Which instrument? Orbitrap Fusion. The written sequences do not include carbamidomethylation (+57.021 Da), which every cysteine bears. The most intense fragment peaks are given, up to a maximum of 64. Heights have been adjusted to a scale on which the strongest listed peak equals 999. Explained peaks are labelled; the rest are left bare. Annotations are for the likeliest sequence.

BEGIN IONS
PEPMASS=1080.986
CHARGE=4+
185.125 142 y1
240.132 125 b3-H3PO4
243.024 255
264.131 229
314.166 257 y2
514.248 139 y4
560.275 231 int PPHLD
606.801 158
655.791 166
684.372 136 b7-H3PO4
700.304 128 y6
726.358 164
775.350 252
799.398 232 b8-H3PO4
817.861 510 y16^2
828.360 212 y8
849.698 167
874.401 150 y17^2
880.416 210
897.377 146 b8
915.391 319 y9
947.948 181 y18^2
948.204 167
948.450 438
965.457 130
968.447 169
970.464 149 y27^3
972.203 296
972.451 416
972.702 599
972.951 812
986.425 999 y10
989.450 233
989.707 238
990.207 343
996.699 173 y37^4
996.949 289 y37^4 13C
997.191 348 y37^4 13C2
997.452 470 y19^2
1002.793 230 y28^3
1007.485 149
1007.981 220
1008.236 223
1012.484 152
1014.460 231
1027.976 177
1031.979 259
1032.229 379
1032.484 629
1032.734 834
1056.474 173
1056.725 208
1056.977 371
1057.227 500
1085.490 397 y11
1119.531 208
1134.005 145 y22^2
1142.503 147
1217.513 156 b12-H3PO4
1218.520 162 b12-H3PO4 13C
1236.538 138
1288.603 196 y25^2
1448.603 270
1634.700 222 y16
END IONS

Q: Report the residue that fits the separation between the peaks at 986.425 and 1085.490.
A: The peaks are 99.065 apart, matching valine (V) with residue mass 99.068.

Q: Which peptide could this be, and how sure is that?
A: AVS[Phospho]PPHLDGPPS[Phospho]PR[Label:13C(6)15N(4)]S[Phospho]PVIGSEVFLPNSNHVASGAGEAEER[Label:13C(6)15N(4)] [95%]